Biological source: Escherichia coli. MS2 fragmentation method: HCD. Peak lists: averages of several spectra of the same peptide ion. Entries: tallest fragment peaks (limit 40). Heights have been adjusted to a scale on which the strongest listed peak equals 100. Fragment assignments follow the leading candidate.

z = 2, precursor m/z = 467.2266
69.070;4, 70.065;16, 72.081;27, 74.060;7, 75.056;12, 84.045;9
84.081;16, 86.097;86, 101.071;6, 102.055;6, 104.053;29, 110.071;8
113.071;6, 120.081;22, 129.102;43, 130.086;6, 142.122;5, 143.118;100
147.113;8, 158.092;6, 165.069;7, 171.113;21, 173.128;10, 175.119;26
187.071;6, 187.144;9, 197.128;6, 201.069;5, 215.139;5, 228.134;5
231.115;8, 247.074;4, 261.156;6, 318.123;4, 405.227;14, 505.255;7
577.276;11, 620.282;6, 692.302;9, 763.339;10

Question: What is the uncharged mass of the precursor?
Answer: 932.439 Da, found by subtracting 1.00728 from the m/z and multiplying the difference by 2.

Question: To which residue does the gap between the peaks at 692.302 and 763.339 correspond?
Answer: Peak-to-peak difference 71.037; matches alanine (A), residue mass 71.037.

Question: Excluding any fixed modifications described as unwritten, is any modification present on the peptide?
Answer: Yes. The peptide carries the following: deamidation on N4.

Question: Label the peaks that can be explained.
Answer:
  175.119 y1 +R
  405.227 y3 +MV
  577.276 y5 +GD
  692.302 y6 +N[+0.9840]
  763.339 y7 +A
  171.113 b2 +GI
  158.092 y1-17
  143.118 a2
  187.071 int. AN[+0.9840]
  231.115 int. MV
  247.074 int. DM
  72.081 imm. V
  86.097 imm. L/I
  104.053 imm. M

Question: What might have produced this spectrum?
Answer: GIAN[+0.9840]GDMVR
ID confidence: 0.99

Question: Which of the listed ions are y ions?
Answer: y1, y3, y5, y6 and y7.